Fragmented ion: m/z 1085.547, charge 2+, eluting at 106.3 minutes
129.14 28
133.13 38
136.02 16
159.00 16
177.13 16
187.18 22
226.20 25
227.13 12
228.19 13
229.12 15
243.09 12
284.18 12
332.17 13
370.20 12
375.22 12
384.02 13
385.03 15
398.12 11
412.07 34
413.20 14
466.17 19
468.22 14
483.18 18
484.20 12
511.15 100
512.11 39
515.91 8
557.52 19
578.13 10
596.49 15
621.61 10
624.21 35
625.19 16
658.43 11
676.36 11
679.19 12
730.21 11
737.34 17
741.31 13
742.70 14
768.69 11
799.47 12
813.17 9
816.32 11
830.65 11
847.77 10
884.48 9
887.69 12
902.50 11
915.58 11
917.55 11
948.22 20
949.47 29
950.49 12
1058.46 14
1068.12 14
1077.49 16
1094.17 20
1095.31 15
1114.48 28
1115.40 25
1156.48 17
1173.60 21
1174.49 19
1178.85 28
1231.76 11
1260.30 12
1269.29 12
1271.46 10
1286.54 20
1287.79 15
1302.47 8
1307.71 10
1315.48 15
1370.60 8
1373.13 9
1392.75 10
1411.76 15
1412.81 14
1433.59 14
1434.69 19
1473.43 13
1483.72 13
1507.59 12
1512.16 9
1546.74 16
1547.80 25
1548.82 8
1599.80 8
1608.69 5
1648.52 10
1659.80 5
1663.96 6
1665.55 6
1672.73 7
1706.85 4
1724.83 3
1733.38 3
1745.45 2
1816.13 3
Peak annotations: 332.17: y4; 384.02: a4; 412.07: b4; 483.18: a5; 511.15: b5; 512.11: b5 isotope; 624.21: b6; 625.19: b6 isotope; 679.19: y7; 737.34: b7; 816.32: y8; 830.65: y15++; 884.48: b8; 1058.46: y10; 1156.48: y11-NH3; 1173.60: y11; 1174.49: y11 isotope; 1286.54: y12; 1433.59: y13; 1546.74: y14; 1659.80: y15
Putative peptide: [Gln->pyro-Glu]-QEGNVILFIDELHTM[Oxidation]VGAGK
Confidence: 99%
Not ruled out: -
Explained intensity: 30%
Bonds covered: 10 of 19
Order not fixed by the main ion series: Q1-N4, E11-L12, T14-V16, G17-K20

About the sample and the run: The peptides result from digestion with trypsin. Mass spectrometer: Orbitrap Fusion. Fragmentation method: HCD. Fragment masses are of low resolution, good to about 0.5 m/z.